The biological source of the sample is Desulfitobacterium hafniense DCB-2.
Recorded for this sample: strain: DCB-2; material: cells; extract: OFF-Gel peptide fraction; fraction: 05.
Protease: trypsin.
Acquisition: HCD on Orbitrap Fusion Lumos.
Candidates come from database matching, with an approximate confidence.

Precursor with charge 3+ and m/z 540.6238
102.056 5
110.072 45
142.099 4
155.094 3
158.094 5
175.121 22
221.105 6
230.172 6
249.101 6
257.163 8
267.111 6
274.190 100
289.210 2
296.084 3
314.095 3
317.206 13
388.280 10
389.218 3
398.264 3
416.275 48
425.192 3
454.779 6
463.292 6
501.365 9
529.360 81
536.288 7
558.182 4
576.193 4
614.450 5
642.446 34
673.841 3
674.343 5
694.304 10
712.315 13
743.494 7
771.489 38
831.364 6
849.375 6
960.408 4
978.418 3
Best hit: unassigned